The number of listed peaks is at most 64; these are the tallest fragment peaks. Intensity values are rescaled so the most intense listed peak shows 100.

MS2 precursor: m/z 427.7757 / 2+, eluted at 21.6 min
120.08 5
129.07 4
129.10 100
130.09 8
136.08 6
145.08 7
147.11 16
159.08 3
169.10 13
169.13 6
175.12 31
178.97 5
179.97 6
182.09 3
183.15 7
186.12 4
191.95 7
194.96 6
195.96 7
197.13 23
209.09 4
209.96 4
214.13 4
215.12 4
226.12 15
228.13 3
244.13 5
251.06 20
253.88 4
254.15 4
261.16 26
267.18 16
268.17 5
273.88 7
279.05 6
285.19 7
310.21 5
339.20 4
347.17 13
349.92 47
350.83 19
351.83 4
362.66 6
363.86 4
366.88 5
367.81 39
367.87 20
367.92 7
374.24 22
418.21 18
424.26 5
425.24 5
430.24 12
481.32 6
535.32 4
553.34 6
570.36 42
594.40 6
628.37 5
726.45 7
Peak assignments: y1 +K 147.11, y2 +N 261.16, y3 +L 374.24, y5 +PV 570.36, y7 +GV 726.45, b2 +KG 186.12, b3 +V 285.19, b5 +PV 481.32, b6 +L 594.40, y1-H2O 129.10, y1-NH3 130.09, y2-NH3 244.13, y5-NH3 553.34, b2-NH3 169.10, b3-H2O 267.18, b3-NH3 268.17, internal GVP 254.15, internal PVL 310.21, internal PVLN 424.26
Best candidate: KGVPVLNK
Confidence in the match: 99%
Chemical formula: C39H71N11O10; Monoisotopic mass: 853.5385 Da; Error: -2.0 ppm; Backbone bonds with an ion: 6 of 7; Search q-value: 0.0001; Neutral mass: 853.537 Da

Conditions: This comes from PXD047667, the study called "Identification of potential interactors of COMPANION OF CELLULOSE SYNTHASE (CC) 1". Taxon: Arabidopsis thaliana. Immunoprecipitation-mass spectrometry to identify proteins interacting with COMPANION OF CELLULOSE SYNTHASE 1 (CC1), a cellulose synthase complex component that maintains cellulose synthesis under salt stress. GFP-CC1 expressed in the cc1cc2 double mutant was pulled down with anti-GFP beads, with the plasma membrane marker GFP-Lti6b as negative control. The sample: material: seedlings; time: 10 days growth; medium: liquid half-strength Murashige and Skoog with 1% sucrose; extract: microsomal fraction, anti-GFP immunoprecipitation. Proteins were proteolysed with trypsin. The spectra come from Q Exactive HF, and fragmentation was by HCD.